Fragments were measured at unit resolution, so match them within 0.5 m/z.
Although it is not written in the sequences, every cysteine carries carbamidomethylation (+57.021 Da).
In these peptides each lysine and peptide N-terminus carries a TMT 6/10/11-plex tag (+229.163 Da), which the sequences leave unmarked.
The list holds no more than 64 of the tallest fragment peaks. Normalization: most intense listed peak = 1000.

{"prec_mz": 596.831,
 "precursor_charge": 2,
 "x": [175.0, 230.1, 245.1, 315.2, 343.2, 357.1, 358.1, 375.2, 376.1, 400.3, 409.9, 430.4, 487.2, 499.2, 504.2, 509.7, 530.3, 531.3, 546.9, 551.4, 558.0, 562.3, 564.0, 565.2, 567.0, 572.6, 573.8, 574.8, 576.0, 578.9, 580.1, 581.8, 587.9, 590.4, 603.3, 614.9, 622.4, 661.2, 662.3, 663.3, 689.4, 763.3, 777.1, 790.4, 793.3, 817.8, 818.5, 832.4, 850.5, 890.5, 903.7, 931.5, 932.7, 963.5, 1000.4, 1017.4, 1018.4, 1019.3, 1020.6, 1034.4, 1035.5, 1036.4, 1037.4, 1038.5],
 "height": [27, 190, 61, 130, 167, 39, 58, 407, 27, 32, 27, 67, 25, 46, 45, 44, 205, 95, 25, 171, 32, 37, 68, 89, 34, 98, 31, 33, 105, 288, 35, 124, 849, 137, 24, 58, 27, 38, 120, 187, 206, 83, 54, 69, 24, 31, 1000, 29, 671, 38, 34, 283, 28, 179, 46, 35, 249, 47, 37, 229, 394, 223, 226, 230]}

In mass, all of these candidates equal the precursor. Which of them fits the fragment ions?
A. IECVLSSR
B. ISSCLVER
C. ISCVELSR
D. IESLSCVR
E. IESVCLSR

Option C: ISCVELSR. Matched fragment ions of the b and y series: 5 for A, 7 for B, 13 for C, 4 for D and 7 for E.

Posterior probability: 0.99
Fragment annotation:
175.0	y1
245.1	y2-NH3
315.2	a1
343.2	b1
358.1	y3-NH3
375.2	y3
376.1	y3 13C
430.4	b2
487.2	y4-NH3
504.2	y4
562.3	a3
587.9	parent-H2O(2+)
590.4	b3
603.3	y5
689.4	b4
763.3	y6
818.5	b5
832.4	y7-H2O
850.5	y7
931.5	b6
932.7	b6 13C
1000.4	b7-H2O
1018.4	b7
1019.3	b7 13C